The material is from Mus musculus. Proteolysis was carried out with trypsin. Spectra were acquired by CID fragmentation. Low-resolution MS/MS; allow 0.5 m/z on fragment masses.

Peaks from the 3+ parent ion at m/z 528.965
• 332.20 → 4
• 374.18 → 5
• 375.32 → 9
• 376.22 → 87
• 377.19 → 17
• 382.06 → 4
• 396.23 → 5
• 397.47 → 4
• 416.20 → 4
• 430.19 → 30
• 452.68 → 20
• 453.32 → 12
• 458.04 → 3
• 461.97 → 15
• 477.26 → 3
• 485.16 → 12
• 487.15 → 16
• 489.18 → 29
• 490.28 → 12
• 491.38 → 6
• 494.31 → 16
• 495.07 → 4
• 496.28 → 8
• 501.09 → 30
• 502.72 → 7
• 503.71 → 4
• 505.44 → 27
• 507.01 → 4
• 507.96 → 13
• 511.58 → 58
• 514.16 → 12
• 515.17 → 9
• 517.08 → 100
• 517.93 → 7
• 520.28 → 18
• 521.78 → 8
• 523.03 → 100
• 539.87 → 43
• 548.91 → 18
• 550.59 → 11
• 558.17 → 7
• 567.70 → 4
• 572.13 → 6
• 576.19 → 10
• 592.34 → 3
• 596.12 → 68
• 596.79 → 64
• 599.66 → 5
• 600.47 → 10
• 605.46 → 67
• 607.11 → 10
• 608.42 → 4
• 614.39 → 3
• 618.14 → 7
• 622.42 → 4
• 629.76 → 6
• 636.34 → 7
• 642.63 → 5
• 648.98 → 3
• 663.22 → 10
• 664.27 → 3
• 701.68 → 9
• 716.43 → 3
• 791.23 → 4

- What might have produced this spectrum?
  [TMT6plex]-FQQGTMSSLK[TMT6plex] (confidence 99%)

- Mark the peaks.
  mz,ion
376.22,y1
489.18,y2
576.19,y3
663.22,y4
461.97,b6²⁺
548.91,b8²⁺
487.15,b2-H2O
539.87,b8-H2O²⁺
505.44,b7²⁺ or b2
605.46,b9²⁺ or a3
523.03,precursor-H2O³⁺
490.28,y2 13C
664.27,y4 13C

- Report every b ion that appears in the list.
  b6 and b8.

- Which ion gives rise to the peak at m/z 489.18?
  m/z 489.18 is identified as y2, representing the last 2 residues (LK), charge 1+.